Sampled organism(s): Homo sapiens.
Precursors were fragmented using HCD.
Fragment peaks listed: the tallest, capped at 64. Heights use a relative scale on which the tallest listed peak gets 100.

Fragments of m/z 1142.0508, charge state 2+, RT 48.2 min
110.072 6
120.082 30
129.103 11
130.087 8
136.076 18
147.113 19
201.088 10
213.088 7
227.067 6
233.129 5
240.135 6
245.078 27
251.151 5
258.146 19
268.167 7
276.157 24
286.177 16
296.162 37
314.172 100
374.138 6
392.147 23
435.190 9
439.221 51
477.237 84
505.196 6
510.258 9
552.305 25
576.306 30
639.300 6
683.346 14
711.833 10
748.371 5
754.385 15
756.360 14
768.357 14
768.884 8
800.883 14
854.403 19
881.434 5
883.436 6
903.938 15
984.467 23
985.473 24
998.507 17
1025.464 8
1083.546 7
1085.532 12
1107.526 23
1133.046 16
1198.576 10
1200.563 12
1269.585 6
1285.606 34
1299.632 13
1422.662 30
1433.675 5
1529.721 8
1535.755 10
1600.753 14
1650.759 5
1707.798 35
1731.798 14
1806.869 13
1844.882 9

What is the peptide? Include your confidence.
[Acetyl]-ASLYVGDLHSDVTEAMLYEK, 99%

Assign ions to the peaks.
110.072,imm(H)
129.103,y1-H2O
130.087,y1-NH3
136.076,imm(Y)
147.113,y1
201.088,b2
251.151,internal LH
258.146,y2-H2O
276.157,y2
286.177,a3
296.162,b3-H2O
314.172,b3
435.190,internal YVGD
439.221,y3
477.237,b4
552.305,y4
576.306,b5
683.346,y5
711.833,y12^2+
754.385,y6
756.360,b14-H2O^2+
800.883,b15^2+
854.403,y15^2+
883.436,y7
903.938,y16^2+
984.467,y8
985.473,y17^2+
998.507,b9
1083.546,y9
1085.532,b10
1133.046,prec-H2O^2+
1198.576,y10
1200.563,b11
1285.606,y11
1299.632,b12
1422.662,y12
1529.721,b14
1535.755,y13
1600.753,b15
1707.798,y15
1731.798,b16
1806.869,y16
1844.882,b17

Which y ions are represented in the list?
y1, y2, y3, y4, y5, y6, y7, y8, y9, y10, y11, y12, y13, y15, y16 and y17.

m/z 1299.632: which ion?
The peak at m/z 1299.632 comes from b12, that is, the first 12 residues (ASLYVGDLHSDV), charge 1+.

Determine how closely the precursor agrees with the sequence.
Theoretical m/z 1142.0461; mass error +4.1 ppm.

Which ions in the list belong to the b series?
b2, b3, b4, b5, b9, b10, b11, b12, b14, b15, b16 and b17.